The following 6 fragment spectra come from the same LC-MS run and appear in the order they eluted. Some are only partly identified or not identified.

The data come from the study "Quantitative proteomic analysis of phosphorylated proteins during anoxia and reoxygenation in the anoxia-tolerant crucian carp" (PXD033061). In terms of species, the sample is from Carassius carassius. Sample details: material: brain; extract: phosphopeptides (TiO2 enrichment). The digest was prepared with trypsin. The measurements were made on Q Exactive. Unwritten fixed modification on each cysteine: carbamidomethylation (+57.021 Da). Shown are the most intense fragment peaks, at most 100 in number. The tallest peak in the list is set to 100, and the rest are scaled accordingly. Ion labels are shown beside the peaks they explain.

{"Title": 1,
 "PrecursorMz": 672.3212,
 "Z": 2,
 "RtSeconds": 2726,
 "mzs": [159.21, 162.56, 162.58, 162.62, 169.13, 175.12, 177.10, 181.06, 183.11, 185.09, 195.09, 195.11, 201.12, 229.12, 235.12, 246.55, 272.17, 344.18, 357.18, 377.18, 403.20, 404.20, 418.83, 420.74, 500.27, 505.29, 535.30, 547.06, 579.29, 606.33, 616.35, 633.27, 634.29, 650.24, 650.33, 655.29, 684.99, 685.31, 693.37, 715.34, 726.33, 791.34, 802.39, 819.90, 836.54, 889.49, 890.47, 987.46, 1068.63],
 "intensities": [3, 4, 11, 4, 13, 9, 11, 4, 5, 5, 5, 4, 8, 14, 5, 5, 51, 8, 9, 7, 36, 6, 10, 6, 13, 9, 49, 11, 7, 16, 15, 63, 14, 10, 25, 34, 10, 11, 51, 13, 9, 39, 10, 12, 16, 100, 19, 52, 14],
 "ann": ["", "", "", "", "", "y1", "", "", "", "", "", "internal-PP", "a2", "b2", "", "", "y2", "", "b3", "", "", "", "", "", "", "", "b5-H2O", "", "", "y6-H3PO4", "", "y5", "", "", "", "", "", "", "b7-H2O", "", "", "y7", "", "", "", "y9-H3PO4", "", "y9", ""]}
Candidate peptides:
1. LDQPVSAPPS(ph)PR (0.99)
Mods: phosphorylation on S10; Theoretical neutral mass: 1342.6282 Da; Share of listed intensity explained: 54%; Backbone bonds with an ion: 6 of 11

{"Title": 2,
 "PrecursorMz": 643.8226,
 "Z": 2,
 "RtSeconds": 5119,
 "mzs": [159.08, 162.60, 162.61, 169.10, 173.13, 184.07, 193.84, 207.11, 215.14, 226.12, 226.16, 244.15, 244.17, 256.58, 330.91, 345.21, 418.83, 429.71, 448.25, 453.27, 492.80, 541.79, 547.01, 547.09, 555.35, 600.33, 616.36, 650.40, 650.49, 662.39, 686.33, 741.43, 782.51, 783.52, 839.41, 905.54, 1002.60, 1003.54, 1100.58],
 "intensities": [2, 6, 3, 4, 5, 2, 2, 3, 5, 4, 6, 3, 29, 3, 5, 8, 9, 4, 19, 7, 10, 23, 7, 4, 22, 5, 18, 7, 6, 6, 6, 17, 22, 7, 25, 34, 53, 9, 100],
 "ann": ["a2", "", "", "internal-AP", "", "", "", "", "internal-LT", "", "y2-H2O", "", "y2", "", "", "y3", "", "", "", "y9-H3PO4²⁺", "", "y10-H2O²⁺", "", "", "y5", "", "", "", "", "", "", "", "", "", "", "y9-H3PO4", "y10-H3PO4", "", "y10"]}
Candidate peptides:
1. DAPPAIS(ph)PLTPK (0.90)
Mods: phosphorylation on S7; Theoretical neutral mass: 1285.6319 Da; Share of listed intensity explained: 58%; Backbone bonds with an ion: 4 of 11; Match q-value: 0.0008; From protein: Adenosylhomocysteinase (LOC113048484, A0A6P6K1T6); Position in protein: 22-33

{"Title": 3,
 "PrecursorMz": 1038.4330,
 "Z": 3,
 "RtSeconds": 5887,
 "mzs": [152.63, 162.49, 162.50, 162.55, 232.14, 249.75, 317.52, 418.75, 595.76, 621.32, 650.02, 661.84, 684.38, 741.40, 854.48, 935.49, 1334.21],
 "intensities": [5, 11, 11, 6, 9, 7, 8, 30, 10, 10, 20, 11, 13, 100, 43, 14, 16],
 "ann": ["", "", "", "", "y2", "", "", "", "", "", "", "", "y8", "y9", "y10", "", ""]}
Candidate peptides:
1. KLPPEEEGS(ph)EGEVS(ph)EEDEEIGGGGPLAGR (0.60)

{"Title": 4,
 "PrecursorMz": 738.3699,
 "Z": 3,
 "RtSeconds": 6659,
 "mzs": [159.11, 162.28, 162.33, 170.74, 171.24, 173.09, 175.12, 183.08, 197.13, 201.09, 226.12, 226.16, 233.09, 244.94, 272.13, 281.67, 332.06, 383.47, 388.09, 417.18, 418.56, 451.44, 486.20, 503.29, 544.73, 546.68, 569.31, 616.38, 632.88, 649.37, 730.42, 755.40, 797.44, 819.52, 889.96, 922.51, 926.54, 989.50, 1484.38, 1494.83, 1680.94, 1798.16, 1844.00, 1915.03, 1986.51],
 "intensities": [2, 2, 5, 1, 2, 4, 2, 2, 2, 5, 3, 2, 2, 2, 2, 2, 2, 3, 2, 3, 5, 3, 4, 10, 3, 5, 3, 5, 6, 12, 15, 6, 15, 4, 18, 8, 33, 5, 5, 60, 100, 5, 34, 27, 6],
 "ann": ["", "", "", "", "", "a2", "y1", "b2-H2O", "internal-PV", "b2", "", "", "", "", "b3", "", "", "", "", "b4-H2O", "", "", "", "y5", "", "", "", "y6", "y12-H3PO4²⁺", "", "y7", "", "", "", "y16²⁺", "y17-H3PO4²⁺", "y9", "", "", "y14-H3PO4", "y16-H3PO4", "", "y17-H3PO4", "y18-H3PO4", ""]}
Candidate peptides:
1. EAAYSVTERIS(ph)PVNLGSLAR (0.95)
Mods: phosphorylation on S11; Theoretical neutral mass: 2212.0889 Da; Share of listed intensity explained: 75%; Backbone bonds with an ion: 8 of 19; From protein: Band 4.1-like protein 1 isoform X1 (LOC113041097, A0A6P6J4W6); Position in protein: 1163-1182

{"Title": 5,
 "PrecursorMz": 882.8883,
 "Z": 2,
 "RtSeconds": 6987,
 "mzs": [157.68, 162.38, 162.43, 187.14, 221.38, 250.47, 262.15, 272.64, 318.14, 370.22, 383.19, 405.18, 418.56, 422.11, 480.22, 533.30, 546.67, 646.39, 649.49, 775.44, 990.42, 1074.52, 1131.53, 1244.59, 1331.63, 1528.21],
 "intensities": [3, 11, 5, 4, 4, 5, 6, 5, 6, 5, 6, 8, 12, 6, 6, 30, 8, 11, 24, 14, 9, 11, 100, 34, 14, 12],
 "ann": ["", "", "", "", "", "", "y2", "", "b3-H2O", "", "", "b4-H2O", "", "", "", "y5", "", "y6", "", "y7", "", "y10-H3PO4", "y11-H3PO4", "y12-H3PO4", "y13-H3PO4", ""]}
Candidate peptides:
1. TSFSIGS(ph)DDEIGTLSR (0.99)
Mods: phosphorylation on S7; Theoretical neutral mass: 1763.7615 Da; Share of listed intensity explained: 65%; Backbone bonds with an ion: 4 of 15; From protein: Rho GTPase-activating protein 35 (LOC113076896, A0A6P6NAS4); Position in protein: 1193-1208

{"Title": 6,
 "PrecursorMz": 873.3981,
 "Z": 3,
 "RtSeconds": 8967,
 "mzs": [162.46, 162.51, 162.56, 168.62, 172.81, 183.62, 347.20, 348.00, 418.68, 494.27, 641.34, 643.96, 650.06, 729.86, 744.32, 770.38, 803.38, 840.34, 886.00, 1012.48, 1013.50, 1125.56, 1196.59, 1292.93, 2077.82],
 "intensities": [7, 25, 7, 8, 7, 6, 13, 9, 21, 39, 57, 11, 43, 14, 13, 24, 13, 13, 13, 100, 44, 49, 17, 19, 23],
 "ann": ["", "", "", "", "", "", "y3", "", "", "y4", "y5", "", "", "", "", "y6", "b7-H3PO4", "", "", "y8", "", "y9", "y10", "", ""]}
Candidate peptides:
1. LS(ph)YDKVDFSSAEAINQEFFATR (0.75)
2. LSYDKVDFSS(ph)AEAINQEFFATR (0.05)
3. LSYDKVDFS(ph)SAEAINQEFFATR (0.05)
Localization is not certain.